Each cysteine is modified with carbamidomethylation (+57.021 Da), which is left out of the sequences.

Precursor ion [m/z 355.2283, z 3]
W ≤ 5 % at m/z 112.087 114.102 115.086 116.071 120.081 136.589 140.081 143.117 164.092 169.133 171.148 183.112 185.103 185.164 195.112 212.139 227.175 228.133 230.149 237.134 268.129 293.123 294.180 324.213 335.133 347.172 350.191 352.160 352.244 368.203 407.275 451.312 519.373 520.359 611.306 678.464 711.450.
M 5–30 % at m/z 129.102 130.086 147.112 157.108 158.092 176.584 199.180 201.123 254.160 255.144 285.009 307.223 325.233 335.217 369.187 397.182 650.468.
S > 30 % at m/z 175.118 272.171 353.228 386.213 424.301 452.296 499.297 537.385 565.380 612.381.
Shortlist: {"RPVVLINPR": "99%"}
Modifications: none
Formula: C48H86N16O11
Calculated mass: 1062.6662 Da
Precursor mass error: -2.9 ppm
Matched intensity: 85%
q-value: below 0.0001
Order not shown by the fragments: R1-P2
Fragment annotation: 112.087 = Imm-R-NH3, 136.589 = y2++, 157.108 = y1-H2O, 158.092 = y1-NH3, 175.118 = y1, 199.180 = internal LI-CO, 227.175 = internal LI, 228.133 = internal IN, 237.134 = b2-NH3, 254.160 = b2, 255.144 = y2-NH3, 272.171 = y2, 325.233 = a3, 335.217 = b3-H2O, 353.228 = b3, 368.203 = y3-H2O, 369.187 = y3-NH3, 386.213 = y3, 424.301 = a4, 452.296 = b4, 499.297 = y4, 537.385 = a5, 565.380 = b5, 612.381 = y5, 650.468 = a6, 678.464 = b6, 711.450 = y6

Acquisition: Sample conditions: organism: Arabidopsis thaliana; strain: Col-0; material: purified chloroplasts from rosette leaves; time: about 9 weeks after sowing; medium: potting mix, short day (10 h light); extract: PreOmics iST lysis, S-trap tryptic digest. The peptides come from proteins digested with trypsin. The measurements used Q Exactive HF as the mass spectrometer and HCD for fragmentation.